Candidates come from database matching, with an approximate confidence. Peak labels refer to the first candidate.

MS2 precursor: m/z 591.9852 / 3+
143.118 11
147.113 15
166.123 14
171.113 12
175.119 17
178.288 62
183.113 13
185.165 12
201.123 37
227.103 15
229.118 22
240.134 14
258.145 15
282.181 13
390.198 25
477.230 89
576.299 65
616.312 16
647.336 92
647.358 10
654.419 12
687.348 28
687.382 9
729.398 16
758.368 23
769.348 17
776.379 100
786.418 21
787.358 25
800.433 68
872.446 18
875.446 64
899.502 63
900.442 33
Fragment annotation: 147.113 y1 | 390.198 y3 | 477.230 y4 | 576.299 y5 | 647.336 y6 | 776.379 y7 | 875.446 y8 | 616.312 b5 | 729.398 b6 | 800.433 b7 | 899.502 b8 | 258.145 y2-H2O | 758.368 y7-H2O | 143.118 internal AV-CO | 171.113 internal AV | 201.123 internal VE-CO | 229.118 internal VE
First choice: MNKEILAVVEAVSNEK
Certainty: very high
Chemical formula: C76H132N20O26S; Explained intensity: 69%; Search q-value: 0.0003; From protein: Transcription termination/antitermination protein NusA (nusA, P0AFF8); Protein positions: 1-16; Protein's organism: Escherichia coli; Order taken from the database: M1-I5, N14-E15

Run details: Sample from Escherichia coli. Digestion protease: trypsin. Spectrometer: Orbitrap Fusion Lumos.